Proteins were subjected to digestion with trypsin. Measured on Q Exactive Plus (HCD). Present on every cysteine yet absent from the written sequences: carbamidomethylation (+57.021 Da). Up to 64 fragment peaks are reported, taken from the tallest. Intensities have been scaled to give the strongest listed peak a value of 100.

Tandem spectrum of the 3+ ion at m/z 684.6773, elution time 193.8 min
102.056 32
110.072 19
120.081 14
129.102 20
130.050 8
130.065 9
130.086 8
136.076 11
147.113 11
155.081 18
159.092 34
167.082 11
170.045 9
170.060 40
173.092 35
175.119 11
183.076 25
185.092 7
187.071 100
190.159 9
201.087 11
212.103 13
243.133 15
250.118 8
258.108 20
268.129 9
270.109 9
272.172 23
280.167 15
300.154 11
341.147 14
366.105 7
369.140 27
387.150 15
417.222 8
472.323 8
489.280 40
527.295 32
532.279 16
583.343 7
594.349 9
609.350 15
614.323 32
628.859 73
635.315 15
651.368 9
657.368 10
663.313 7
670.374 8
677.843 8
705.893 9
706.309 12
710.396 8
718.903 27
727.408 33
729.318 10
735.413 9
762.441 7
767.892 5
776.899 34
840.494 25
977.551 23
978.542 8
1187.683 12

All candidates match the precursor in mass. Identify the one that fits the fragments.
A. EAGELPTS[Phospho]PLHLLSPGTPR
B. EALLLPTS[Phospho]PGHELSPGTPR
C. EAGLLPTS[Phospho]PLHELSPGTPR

Answer: A, EAGELPTS[Phospho]PLHLLSPGTPR. Matched b and y fragment ions: 16 for A, 7 for B and 8 for C.

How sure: secure
Peak annotations:
  102.056 a1
  110.072 Imm-H
  155.081 PG internal
  167.082 SP-H2O internal
  173.092 a2
  175.119 y1
  183.076 b2-H2O
  185.092 SP internal
  187.071 GE internal
  201.087 b2
  243.133 EL internal
  258.108 b3
  272.172 y2
  300.154 GEL internal
  366.105 PTS[Phospho] internal
  369.140 b4-H2O
  387.150 b4
  489.280 y9++
  527.295 y5
  594.349 y11++
  614.323 y6
  628.859 y12-H3PO4++
  663.313 b12++
  677.843 y12++
  727.408 y7
  767.892 y14-H2O++
  776.899 y14++
  840.494 y8
  977.551 y9
  1187.683 y11